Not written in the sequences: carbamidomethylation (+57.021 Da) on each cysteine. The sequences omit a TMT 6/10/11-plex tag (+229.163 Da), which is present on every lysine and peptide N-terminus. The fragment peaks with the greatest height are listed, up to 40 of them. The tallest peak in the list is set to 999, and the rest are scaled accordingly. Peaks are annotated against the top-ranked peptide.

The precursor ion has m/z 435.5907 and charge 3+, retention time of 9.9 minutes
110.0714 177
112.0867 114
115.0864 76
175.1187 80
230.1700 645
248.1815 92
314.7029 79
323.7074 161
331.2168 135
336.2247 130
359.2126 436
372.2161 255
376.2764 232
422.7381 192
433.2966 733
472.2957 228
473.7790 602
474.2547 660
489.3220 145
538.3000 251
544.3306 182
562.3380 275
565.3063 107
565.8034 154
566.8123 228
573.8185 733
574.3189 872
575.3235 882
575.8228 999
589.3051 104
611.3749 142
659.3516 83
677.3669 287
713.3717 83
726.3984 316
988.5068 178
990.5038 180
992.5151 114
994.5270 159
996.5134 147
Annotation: [(376.28, "y_1 +K"), (433.30, "y_2 +G"), (562.34, "y_3 +E"), (677.37, "y_4 +D"), (473.78, "y_6++ +LR"), (359.21, "b_1 +E"), (472.30, "b_2 +L"), (314.70, "b_3++ +R"), (372.22, "b_4++ +D"), (544.33, "y_3-H2O"), (659.35, "y_4-H2O"), (611.37, "b_3-NH3"), (726.40, "b_4-NH3"), (331.22, "a_1"), (112.09, "immonium R-NH3"), (230.17, "cleaved tag")]
Best hit: ELRDEGK [very strong]
Modifications: only the fixed ones; Elemental formula: C50[13C]8H99N13[15N]2O18; Mass error: +0.1 ppm; Bond coverage: 6 of 6; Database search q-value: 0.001; Protein match: Albumin (ALB, P02768); Taxon: Homo sapiens; Cleavage: one end was not made by the enzyme

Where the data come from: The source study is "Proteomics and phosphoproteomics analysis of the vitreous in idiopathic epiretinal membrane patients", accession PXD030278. The sample was obtained from Homo sapiens. The sample: material: vitreous humor. Enzyme used for proteolysis: trypsin. Precursors were fragmented using HCD; instrument: Orbitrap Exploris 480.